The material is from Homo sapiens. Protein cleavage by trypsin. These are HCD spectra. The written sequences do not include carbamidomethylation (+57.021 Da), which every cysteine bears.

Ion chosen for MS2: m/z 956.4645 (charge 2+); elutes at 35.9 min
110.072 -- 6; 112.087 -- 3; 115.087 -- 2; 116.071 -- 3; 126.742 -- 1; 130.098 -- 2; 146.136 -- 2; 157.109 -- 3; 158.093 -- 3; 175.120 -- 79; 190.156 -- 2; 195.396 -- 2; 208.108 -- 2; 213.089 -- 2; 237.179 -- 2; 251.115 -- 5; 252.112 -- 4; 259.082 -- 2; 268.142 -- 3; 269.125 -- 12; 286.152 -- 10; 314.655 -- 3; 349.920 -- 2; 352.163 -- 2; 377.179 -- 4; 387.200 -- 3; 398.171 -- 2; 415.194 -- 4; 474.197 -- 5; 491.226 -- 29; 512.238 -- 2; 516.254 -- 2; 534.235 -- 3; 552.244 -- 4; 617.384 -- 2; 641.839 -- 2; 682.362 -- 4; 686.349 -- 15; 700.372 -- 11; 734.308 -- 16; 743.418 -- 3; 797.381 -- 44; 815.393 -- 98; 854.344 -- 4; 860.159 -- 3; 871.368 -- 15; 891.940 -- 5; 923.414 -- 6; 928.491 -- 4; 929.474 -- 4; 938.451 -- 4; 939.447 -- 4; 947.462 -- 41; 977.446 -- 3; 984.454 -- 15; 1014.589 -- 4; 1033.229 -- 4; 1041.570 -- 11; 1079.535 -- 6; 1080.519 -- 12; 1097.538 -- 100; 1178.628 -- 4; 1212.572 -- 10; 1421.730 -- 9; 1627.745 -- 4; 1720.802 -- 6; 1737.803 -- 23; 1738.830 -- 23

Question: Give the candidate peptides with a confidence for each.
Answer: ERETALDILHNENSDR
Conf.: secure

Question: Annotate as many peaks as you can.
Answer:
  175.120 y1+
  377.179 y3+
  491.226 y4+
  734.308 y6+
  871.368 y7+
  984.454 y8+
  1097.538 y9+
  1212.572 y10+
  891.940 y15++
  286.152 b2+
  415.194 b3+
  700.372 b6+
  815.393 b7+
  928.491 b8+
  1041.570 b9+
  1178.628 b10+
  1421.730 b12+
  1737.803 b15+
  157.109 y1-H2O+
  158.093 y1-NH3+
  474.197 y4-NH3+
  854.344 y7-NH3+
  1079.535 y9-H2O+
  1080.519 y9-NH3+
  268.142 b2-H2O+
  269.125 b2-NH3+
  398.171 b3-NH3+
  682.362 b6-H2O+
  797.381 b7-H2O+
  1720.802 b15-NH3+
  387.200 a3+
  947.462 parent-H2O++
  252.112 internal HN
  110.072 imm H
  112.087 imm R-NH3